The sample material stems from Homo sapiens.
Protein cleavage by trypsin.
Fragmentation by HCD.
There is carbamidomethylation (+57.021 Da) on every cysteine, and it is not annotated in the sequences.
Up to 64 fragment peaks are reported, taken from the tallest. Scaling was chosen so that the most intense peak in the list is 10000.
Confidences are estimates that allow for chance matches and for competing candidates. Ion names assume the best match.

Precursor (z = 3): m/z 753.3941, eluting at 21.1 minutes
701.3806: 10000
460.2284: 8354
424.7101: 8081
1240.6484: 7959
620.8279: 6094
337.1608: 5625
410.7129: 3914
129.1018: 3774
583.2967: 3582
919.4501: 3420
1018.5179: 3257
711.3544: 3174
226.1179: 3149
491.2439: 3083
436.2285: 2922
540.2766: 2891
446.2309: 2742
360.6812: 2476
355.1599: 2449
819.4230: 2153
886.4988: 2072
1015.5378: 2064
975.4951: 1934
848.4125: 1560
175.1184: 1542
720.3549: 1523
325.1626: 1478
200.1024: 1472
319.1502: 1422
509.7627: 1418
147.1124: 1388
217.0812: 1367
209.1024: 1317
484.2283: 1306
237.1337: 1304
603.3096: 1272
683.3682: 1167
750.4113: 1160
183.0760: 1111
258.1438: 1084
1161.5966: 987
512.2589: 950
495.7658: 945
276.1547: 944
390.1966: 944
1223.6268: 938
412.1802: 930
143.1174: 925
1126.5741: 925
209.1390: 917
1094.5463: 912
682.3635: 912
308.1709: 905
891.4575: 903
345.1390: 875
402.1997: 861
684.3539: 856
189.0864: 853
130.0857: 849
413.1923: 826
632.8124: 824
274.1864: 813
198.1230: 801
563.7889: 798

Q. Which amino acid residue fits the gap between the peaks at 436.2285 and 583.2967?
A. The step is 147.0682; phenylalanine (F) has residue mass 147.0684 and matches it.

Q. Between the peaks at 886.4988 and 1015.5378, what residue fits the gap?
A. Here the gap is 129.0390, a match for glutamate (E) with its residue mass of 129.0426.

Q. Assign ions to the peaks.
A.
mz,ion
147.1124,y1 +K
276.1547,y2 +Q[+0.9840]
390.1966,y3 +N
491.2439,y4 +T
701.3806,y6 +PI
886.4988,y8 +GK
1015.5378,y9 +E
1240.6484,y11 +PQ
620.8279,y11++
200.1024,b2 +AQ
337.1608,b3 +H
436.2285,b4 +V
583.2967,b5 +F
711.3544,b6 +Q
848.4125,b7 +H
424.7101,b7++
919.4501,b8 +A
460.2284,b8++
1018.5179,b9 +V
509.7627,b9++
129.1018,y1-H2O
130.0857,y1-NH3
258.1438,y2-H2O
683.3682,y6-H2O
684.3539,y6-NH3
1126.5741,y10-NH3
563.7889,y10-NH3++
1223.6268,y11-NH3
183.0760,b2-NH3
319.1502,b3-H2O
891.4575,a8
198.1230,internal PQ-CO
209.1024,internal HA
209.1390,internal HV-CO
226.1179,internal PQ
237.1337,internal HV
308.1709,internal HAV
345.1390,internal TNQ[+0.9840]
355.1599,internal PQE
412.1802,internal PQEG
413.1923,internal FQH
484.2283,internal FQHA
512.2589,internal QHVF
540.2766,internal PQEGK

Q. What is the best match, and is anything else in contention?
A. AQHVFQHAVPQEGKPITNQ[+0.9840]K
Posterior probability: 95%

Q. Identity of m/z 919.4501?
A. The ion at m/z 919.4501 is b8, corresponding to the first 8 residues (AQHVFQHA), charge 1+.

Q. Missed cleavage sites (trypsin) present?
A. No.

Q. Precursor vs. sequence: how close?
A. A theoretical m/z of 753.3941 puts the error at 0.0 ppm.

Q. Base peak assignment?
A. It is y6 at m/z 701.3806: the last 6 residues (PITNQK), charge 1+.